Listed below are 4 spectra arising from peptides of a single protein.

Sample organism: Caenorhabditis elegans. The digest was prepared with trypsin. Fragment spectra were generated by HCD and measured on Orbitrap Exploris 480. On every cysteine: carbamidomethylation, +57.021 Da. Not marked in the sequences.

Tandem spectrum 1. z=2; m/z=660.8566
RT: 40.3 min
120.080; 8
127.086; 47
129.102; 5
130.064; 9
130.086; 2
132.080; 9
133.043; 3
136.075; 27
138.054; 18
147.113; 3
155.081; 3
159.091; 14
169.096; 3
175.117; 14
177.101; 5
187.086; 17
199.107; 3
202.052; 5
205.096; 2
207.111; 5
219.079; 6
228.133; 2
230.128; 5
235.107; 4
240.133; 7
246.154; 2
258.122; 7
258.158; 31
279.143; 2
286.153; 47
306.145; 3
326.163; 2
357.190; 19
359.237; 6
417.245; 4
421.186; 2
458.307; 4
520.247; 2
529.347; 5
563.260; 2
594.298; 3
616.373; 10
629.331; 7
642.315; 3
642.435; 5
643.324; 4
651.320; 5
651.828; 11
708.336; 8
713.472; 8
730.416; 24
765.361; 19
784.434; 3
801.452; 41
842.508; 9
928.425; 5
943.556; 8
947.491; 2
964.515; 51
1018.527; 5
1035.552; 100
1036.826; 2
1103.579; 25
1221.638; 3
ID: VWAYANSAVLAR [confident]
Fragment assignments:
  136.075 Imm-Y
  159.091 Imm-W
  175.117 y1
  207.111 int AY-CO
  230.128 int WA-CO
  235.107 int AY
  246.154 y2
  258.122 int WA
  258.158 a2
  286.153 b2
  306.145 int AYA
  357.190 b3
  359.237 y3
  421.186 int WAY
  458.307 y4
  520.247 b4
  529.347 y5
  616.373 y6
  730.416 y7
  801.452 y8
  947.491 y9-NH3
  964.515 y9
  1018.527 y10-NH3
  1035.552 y10
  1221.638 y11

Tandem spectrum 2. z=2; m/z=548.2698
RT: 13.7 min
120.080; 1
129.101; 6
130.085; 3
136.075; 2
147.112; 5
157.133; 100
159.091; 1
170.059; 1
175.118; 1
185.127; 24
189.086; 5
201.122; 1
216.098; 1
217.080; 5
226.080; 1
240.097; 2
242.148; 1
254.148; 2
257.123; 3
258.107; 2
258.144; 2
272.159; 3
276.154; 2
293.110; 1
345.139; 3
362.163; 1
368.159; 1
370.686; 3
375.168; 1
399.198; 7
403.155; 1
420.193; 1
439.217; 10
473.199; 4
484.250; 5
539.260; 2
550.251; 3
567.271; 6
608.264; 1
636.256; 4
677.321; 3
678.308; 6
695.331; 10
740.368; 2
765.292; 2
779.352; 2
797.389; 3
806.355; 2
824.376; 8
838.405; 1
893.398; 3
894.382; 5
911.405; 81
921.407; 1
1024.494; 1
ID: AISEQQYEK [confident]
Fragment assignments:
  129.101 y1-H2O
  130.085 y1-NH3
  136.075 Imm-Y
  147.112 y1
  157.133 a2
  185.127 b2
  189.086 int SE-CO
  201.122 int IS
  217.080 int SE
  240.097 int EQ-H2O
  254.148 b3-H2O
  257.123 int QQ
  258.107 int EQ
  258.144 y2-H2O
  272.159 b3
  276.154 y2
  293.110 int YE
  345.139 int SEQ
  439.217 y3
  473.199 int SEQQ
  539.260 parent-H2O^2+
  550.251 y4-NH3
  567.271 y4
  677.321 y5-H2O
  678.308 y5-NH3
  695.331 y5
  806.355 y6-H2O
  824.376 y6
  893.398 y7-H2O
  894.382 y7-NH3
  911.405 y7
  1024.494 y8

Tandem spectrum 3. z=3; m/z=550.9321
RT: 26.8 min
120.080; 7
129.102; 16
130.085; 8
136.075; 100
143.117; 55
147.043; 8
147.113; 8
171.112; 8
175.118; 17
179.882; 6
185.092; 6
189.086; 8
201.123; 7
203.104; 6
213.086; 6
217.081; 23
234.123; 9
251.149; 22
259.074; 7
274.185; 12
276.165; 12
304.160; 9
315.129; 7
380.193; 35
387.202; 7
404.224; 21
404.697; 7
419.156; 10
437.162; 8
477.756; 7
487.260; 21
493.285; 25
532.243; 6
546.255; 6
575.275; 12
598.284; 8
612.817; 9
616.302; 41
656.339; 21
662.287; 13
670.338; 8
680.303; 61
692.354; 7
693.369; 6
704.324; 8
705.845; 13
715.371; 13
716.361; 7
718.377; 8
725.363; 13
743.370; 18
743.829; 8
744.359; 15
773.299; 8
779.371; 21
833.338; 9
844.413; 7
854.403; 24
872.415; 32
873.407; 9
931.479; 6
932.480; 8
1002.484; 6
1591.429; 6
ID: LHEIYSEVEM(ox)QTR [confident]
Fragment assignments:
  136.075 Imm-Y
  175.118 y1
  189.086 int SE-CO
  217.081 int SE
  251.149 b2
  276.165 y2
  380.193 b3
  387.202 y3-NH3
  404.224 y3
  487.260 y4-CH4SO
  616.302 y5-CH4SO
  656.339 b5
  662.287 y5-H2O
  680.303 y5
  715.371 a6
  725.363 b6-H2O
  743.370 b6
  779.371 y6
  844.413 a7
  854.403 b7-H2O
  872.415 b7

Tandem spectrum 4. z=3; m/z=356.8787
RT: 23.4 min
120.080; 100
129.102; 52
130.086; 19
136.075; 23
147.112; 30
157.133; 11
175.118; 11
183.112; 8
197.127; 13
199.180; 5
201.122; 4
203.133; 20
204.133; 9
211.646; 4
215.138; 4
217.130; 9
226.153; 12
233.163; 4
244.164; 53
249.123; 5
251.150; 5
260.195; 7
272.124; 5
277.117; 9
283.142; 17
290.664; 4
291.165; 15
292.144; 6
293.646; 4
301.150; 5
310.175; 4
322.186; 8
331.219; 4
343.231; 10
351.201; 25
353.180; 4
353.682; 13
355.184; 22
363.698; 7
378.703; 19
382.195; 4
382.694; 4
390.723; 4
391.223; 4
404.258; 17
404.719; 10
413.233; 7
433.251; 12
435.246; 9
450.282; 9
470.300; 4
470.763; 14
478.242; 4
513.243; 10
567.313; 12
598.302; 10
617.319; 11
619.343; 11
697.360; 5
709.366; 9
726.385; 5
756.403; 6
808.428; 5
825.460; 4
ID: KALHFEVPK [confident]
Fragment assignments:
  120.080 Imm-F
  129.102 y1-H2O
  130.086 y1-NH3
  147.112 y1
  183.112 b2-NH3
  197.127 int VP
  217.130 b4-NH3^2+
  226.153 y2-H2O
  244.164 y2
  249.123 int FE-CO
  251.150 int LH
  277.117 int FE
  290.664 b5-NH3^2+
  310.175 y5^2+
  322.186 int ALH
  343.231 y3
  351.201 parent-NH3^3+
  355.184 b6-NH3^2+
  363.698 b6^2+
  378.703 y6^2+
  404.719 b7-NH3^2+
  413.233 b7^2+
  433.251 b4-NH3
  435.246 y7^2+
  450.282 b4
  470.763 y8^2+
  513.243 int HFEV
  619.343 y5
  709.366 b6-NH3
  726.385 b6
  756.403 y6
  808.428 b7-NH3
  825.460 b7

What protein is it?
Nuclear pore complex protein 5 (npp-5, Q19131).

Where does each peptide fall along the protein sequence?
LHEIYSEVEMQTR (71-83), AISEQQYEK (151-159), VWAYANSAVLAR (323-334), KALHFEVPK (576-584).

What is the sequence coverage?
Out of 813 residues, 43; that is 5%.